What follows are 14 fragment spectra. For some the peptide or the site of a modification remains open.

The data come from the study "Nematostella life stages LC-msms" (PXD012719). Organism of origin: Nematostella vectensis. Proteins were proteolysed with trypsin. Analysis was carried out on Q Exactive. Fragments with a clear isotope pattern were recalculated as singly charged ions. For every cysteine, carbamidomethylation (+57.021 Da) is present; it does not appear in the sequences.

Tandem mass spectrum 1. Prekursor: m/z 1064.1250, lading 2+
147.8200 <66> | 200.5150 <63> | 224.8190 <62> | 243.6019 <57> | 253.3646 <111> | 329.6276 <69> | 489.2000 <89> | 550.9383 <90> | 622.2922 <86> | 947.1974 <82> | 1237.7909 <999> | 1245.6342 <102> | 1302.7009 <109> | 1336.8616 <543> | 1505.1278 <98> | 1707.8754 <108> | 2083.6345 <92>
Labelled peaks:
ion	m/z
y12	1237.7909
y13	1336.8616
Possible identities:
* AYLDQTVVPILLQGLATLAK, 60%
* anything else, 40%
Measured neutral mass: 2126.235 Da

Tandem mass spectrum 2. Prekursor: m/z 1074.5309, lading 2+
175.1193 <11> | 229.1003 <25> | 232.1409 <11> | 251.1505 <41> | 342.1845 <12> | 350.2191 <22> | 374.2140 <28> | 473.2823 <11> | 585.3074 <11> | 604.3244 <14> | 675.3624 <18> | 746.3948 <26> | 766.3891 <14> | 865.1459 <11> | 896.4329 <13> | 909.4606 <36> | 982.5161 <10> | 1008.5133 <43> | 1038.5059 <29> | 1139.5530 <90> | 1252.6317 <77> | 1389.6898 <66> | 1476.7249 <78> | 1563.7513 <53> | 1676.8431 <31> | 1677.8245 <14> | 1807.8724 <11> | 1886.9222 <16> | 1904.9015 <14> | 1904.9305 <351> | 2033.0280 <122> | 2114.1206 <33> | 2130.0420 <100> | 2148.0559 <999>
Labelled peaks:
ion	m/z
y1	175.1193
y2	232.1409
y4	374.2140
y5	473.2823
y6	604.3244
y7	675.3624
y8	746.3948
y9	909.4606
y10	1038.5059
y11	1139.5530
y12	1252.6317
y13	1389.6898
y14	1476.7249
y15	1563.7513
y16	1676.8431
y17	1807.8724
y18	1904.9305
y19	2033.0280
b5	585.3074
b8	896.4329
y18-H2O	1886.9222
y19-NH3++	1008.5133
precursor	2148.0559
int PM	229.1003
int HL	251.1505
int PML	342.1845
Possible identities:
* DKPMLSSHLTEYAAMVAAGR, 99%
Precursor error: -1.4 ppm; Matched intensity: 91%; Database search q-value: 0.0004; Measured neutral mass: 2147.047 Da

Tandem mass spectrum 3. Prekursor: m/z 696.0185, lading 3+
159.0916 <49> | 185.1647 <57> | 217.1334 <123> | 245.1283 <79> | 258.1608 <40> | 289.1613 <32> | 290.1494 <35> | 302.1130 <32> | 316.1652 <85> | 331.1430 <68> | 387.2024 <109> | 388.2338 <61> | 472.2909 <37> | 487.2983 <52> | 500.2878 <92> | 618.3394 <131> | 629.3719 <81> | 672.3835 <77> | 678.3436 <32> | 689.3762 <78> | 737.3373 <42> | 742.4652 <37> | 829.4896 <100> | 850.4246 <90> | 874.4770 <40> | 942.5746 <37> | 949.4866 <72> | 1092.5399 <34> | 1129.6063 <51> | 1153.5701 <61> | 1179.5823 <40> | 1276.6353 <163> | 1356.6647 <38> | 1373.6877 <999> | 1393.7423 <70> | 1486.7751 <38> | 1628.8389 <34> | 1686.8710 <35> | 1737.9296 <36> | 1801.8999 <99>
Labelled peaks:
ion	m/z
y3	289.1613
y4	388.2338
y5	487.2983
y6	618.3394
y7	689.3762
a2	185.1647
Possible identities:
* VIDYIKFDTGNMAMVVGGR, 90%
Precursor error: -2.4 ppm; Matched intensity: 12%; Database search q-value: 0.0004; Measured neutral mass: 2085.034 Da

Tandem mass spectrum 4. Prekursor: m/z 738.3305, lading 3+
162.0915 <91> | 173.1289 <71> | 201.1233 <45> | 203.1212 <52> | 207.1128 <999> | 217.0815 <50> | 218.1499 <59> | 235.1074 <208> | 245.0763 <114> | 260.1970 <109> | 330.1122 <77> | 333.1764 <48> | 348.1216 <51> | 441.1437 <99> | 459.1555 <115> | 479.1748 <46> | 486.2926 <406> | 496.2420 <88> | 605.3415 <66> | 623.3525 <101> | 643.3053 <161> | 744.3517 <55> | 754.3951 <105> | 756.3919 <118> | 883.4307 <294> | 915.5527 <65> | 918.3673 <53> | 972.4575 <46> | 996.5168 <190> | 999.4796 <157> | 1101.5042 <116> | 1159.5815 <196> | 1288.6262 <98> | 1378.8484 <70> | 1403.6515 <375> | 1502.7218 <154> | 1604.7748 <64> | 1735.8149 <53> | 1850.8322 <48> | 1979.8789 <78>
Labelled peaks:
ion	m/z
y2	260.1970
y4	486.2926
y5	623.3525
y6	754.3951
y7	883.4307
y8	996.5168
y9	1159.5815
y10	1288.6262
y11	1403.6515
y12	1502.7218
b2	235.1074
b4	479.1748
y5-H2O	605.3415
a2	207.1128
int TV-CO	173.1289
int TV	201.1233
int ED-CO	217.0815
int ED	245.0763
int DMT-H2O	330.1122
int DMT	348.1216
Possible identities:
* SFEDMTVDEYLEMHPELK, 99%
Precursor error: -0.3 ppm; Matched intensity: 70%; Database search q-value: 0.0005; Measured neutral mass: 2211.970 Da

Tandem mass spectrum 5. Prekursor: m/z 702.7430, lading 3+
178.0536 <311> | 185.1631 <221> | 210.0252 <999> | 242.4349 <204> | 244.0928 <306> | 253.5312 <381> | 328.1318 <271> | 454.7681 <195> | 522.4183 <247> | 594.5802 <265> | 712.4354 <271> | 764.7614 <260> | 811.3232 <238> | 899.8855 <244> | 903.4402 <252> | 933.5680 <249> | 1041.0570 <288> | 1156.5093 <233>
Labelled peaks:
ion	m/z
y6	712.4354
b2	244.0928
Possible identities:
* DQVGDLLKLEGLIDLVIPR, 60%
* anything else, 40%
Measured neutral mass: 2105.207 Da

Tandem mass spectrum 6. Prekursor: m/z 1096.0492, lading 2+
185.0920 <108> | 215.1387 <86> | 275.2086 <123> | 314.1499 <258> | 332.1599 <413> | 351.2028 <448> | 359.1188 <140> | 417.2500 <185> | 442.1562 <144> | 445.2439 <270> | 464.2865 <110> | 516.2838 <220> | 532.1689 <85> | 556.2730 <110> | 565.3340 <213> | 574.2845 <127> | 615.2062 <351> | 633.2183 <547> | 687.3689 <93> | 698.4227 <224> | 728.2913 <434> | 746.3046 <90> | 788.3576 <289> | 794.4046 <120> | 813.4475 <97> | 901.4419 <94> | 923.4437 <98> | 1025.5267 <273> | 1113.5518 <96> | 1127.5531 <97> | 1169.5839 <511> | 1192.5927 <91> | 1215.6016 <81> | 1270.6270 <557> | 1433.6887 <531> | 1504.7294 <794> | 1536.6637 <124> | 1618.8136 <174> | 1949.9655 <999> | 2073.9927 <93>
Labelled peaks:
ion	m/z
y2	275.2086
y5	698.4227
y6	813.4475
y8	1025.5267
y10	1169.5839
y11	1270.6270
y12	1433.6887
y13	1504.7294
b5	574.2845
b6	687.3689
b5-H2O	556.2730
a2	215.1387
int PSF-H2O	314.1499
int PSF	332.1599
int PSFI	445.2439
int PSFIA	516.2838
Possible identities:
* LEPSFIAYTGSPDDFYIKK, 99%
Precursor error: -2.1 ppm; Matched intensity: 47%; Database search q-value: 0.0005; Measured neutral mass: 2190.084 Da

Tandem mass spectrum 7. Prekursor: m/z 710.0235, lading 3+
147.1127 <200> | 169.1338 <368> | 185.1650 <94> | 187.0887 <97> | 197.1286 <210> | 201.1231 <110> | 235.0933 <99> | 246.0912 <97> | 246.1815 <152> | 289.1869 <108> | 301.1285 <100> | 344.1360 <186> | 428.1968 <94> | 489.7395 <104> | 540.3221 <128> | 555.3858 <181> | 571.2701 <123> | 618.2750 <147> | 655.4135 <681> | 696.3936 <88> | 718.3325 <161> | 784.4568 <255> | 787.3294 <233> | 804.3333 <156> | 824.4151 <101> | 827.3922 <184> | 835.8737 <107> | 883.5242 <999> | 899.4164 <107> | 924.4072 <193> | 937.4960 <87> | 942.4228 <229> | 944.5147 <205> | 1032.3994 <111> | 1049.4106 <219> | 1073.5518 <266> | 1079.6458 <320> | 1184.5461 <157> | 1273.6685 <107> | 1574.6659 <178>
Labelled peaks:
ion	m/z
y1	147.1127
y3	289.1869
y7	655.4135
y8	784.4568
y9	883.5242
y11	1079.6458
y11++	540.3221
b5	618.2750
b7	804.3333
y2-NH3	201.1231
b9-NH3	1032.3994
a2	235.0933
int PV-CO	169.1338
int PV	197.1286
int MN	246.0912
Possible identities:
* MMQNLGEMNPVVEPLGVAAK, 90%
Precursor error: -1.9 ppm; Matched intensity: 52%; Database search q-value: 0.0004; Measured neutral mass: 2127.049 Da

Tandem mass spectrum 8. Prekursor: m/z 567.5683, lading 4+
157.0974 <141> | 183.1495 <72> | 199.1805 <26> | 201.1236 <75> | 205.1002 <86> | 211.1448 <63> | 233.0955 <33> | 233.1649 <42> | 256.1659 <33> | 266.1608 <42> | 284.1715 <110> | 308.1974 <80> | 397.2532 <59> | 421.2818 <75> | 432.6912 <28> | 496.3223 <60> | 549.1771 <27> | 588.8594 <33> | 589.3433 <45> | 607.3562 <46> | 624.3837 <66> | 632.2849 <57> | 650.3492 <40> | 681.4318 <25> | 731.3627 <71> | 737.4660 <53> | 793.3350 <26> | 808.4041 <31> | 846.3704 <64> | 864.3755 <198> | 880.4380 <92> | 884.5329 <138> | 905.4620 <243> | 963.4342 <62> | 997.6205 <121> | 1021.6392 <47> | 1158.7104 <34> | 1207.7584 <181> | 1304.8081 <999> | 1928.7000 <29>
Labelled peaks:
ion	m/z
y2	284.1715
y3	397.2532
y4	496.3223
y5	624.3837
y6	737.4660
y7	884.5329
y8	997.6205
y10	1207.7584
y11	1304.8081
b2	233.0955
b7	793.3350
b8	864.3755
b8++	432.6912
b9	963.4342
y2-H2O	266.1608
y5-NH3	607.3562
b8-H2O	846.3704
a2	205.1002
int PI-CO	183.1495
int PI	211.1448
int PPI	308.1974
int PPII	421.2818
int PPIIFL	681.4318
Possible identities:
* TMDKTSEAVPPIIFLQVLHK, 99%
Precursor error: +2.0 ppm; Matched intensity: 72%; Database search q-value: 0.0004; Measured neutral mass: 2266.244 Da

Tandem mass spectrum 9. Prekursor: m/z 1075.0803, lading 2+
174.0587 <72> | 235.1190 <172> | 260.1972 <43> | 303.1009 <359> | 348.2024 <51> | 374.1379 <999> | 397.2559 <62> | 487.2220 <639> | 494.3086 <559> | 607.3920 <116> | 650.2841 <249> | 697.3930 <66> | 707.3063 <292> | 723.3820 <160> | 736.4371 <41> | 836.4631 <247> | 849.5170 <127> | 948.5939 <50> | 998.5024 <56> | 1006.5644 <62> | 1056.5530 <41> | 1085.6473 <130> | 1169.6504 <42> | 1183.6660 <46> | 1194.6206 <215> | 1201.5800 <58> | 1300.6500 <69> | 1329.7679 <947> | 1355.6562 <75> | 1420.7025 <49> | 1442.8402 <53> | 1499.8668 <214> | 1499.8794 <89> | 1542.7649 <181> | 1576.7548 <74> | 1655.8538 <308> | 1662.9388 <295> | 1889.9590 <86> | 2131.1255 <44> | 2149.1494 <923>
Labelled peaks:
ion	m/z
y2	260.1972
y3	397.2559
y4	494.3086
y5	607.3920
y6	736.4371
y7	849.5170
y8	948.5939
y9	1085.6473
y11	1329.7679
y12	1442.8402
y13	1499.8794
y14	1662.9388
b1	174.0587
b2	303.1009
b3	374.1379
b4	487.2220
b5	650.2841
b6	707.3063
b10	1201.5800
b11	1300.6500
b13	1542.7649
b14	1655.8538
b16	1889.9590
precursor	2149.1494
int PH	235.1190
int IPH	348.2024
int PFHVLE	723.3820
Possible identities:
* [+42.0106]-MEALYGLPFHVLEIPHLK, 99%
Precursor error: +0.9 ppm; Matched intensity: 85%; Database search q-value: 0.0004; Measured neutral mass: 2148.146 Da

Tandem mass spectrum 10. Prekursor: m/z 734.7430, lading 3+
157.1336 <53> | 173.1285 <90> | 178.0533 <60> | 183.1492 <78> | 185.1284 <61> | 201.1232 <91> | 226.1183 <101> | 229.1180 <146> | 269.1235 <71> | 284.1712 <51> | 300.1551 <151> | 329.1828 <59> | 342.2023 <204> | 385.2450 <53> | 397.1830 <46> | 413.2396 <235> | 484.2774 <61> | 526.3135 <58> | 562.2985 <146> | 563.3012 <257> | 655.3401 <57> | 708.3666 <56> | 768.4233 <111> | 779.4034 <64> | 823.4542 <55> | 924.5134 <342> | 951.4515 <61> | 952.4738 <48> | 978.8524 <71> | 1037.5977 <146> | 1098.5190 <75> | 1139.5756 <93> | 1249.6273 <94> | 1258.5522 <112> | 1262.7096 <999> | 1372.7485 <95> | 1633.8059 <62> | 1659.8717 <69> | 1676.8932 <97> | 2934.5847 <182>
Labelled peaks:
ion	m/z
y2	284.1712
y5	655.3401
y6	768.4233
y8	924.5134
y9	1037.5977
y11	1262.7096
b2	229.1180
b3	342.2023
b4	413.2396
y12-H2O	1372.7485
a2	201.1232
a4	385.2450
int LA-CO	157.1336
int LA	185.1284
int QP	226.1183
int DLA	300.1551
Possible identities:
* LDLAIANTQPQIGVLEELHK, 99%
Precursor error: +0.7 ppm; Matched intensity: 58%; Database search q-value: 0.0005; Measured neutral mass: 2201.207 Da

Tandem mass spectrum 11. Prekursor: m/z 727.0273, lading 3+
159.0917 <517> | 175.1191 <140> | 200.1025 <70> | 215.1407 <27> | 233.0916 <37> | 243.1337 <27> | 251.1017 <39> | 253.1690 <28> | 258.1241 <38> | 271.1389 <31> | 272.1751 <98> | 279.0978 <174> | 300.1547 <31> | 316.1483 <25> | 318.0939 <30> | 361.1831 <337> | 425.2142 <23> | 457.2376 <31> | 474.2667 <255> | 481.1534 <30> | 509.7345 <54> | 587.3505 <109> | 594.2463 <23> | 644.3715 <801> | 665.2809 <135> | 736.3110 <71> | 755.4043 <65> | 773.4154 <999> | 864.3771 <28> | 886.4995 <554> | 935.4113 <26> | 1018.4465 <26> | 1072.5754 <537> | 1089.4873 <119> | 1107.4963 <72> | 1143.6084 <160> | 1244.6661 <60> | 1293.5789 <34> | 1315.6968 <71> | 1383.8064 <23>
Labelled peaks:
ion	m/z
y1	175.1191
y3	361.1831
y4	474.2667
y5	587.3505
y6	644.3715
y7	773.4154
y8	886.4995
y9	1072.5754
y10	1143.6084
y11	1244.6661
y12	1315.6968
b2	279.0978
b4	481.1534
b5	594.2463
b6	665.2809
b7	736.3110
b8	864.3771
b9	935.4113
b11	1107.4963
b12	1293.5789
y4-NH3	457.2376
y7-H2O	755.4043
b10-H2O	1018.4465
b11-H2O	1089.4873
a2	251.1017
int AQ	200.1025
int IE-CO	215.1407
int IE	243.1337
int AW	258.1241
int AAQ	271.1389
int DLA	300.1547
int SDL	316.1483
int DSD	318.0939
imm W	159.0917
Possible identities:
* YDSDLAAQATAWIEGILGER, 99%
Precursor error: +0.3 ppm; Matched intensity: 96%; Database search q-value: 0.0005; Measured neutral mass: 2178.060 Da

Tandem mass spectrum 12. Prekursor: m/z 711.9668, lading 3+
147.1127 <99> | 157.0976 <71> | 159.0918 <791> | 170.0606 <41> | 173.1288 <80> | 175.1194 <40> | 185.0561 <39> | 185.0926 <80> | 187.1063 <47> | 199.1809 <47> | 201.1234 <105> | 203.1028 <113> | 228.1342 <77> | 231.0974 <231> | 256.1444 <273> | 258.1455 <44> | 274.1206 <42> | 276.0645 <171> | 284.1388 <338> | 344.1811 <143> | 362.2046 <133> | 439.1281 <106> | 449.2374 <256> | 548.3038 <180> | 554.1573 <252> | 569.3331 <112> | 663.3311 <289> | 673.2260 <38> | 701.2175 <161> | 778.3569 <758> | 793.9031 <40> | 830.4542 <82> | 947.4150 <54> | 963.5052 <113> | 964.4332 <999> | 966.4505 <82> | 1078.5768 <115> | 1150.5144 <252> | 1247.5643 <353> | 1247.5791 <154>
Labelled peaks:
ion	m/z
y1	147.1127
y4	362.2046
y5	449.2374
y6	548.3038
y7	663.3311
y8	778.3569
y9	964.4332
y10	1150.5144
y11	1247.5643
b2	276.0645
b3	439.1281
b4	554.1573
b5	701.2175
y2-NH3	201.1234
y3-NH3	258.1455
y9-NH3	947.4150
a5	673.2260
int SP-CO	157.0976
int SP	185.0926
int VS	187.1063
int PW-CO	256.1444
int PW	284.1388
imm W	159.0918
Possible identities:
* CDYDFVSPWWDDVSSGAK, 99%
Precursor error: -0.0 ppm; Matched intensity: 79%; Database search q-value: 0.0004; Measured neutral mass: 2132.879 Da

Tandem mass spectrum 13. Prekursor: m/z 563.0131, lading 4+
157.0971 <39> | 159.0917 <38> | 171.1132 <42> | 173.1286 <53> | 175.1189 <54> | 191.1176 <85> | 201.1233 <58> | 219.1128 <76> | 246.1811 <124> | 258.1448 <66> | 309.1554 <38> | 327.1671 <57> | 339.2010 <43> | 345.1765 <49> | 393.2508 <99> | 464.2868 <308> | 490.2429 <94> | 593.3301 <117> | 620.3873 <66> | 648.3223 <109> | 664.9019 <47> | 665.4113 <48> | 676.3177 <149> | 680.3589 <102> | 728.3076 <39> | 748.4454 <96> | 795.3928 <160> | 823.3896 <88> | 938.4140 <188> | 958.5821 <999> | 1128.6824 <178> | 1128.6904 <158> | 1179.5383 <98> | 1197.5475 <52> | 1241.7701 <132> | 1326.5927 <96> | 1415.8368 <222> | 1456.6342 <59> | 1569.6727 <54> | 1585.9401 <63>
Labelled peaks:
ion	m/z
y2	246.1811
y3	393.2508
y4	464.2868
y5	593.3301
y6	680.3589
b2	219.1128
b4	490.2429
b5	676.3177
b6	823.3896
b7	938.4140
b9	1197.5475
b10	1326.5927
b12	1569.6727
b9-H2O	1179.5383
a2	191.1176
a5	648.3223
a6	795.3928
imm W	159.0917
Possible identities:
* AFRDWFDKMEENSEAFVK, 99%
Precursor error: -1.2 ppm; Matched intensity: 44%; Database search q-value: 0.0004; Measured neutral mass: 2248.023 Da

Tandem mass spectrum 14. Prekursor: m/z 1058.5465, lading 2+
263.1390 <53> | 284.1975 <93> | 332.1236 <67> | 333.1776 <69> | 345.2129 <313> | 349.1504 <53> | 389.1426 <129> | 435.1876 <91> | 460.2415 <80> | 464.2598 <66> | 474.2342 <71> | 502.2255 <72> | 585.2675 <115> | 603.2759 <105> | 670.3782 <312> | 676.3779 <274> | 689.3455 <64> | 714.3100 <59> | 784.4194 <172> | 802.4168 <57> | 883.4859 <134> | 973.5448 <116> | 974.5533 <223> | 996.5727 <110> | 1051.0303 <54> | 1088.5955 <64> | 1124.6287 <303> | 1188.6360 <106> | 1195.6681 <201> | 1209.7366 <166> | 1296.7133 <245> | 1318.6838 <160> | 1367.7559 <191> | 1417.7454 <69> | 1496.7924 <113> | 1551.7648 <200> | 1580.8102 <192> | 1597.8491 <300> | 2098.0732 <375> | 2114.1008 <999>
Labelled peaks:
ion	m/z
y3	345.2129
y4	460.2415
y6	670.3782
y7	784.4194
y8	883.4859
y9	996.5727
y11	1124.6287
y12	1195.6681
y13	1296.7133
y14	1367.7559
y15	1496.7924
y16	1597.8491
b3	349.1504
y16-NH3	1580.8102
b3-NH3	332.1236
b4-NH3	389.1426
b5-NH3	502.2255
b6-NH3	603.2759
int AIV	284.1975
Possible identities:
* QGYGLTEATAGAIVNPIDPTK, 99%
Precursor error: -3.0 ppm; Matched intensity: 48%; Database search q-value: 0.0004; Measured neutral mass: 2115.078 Da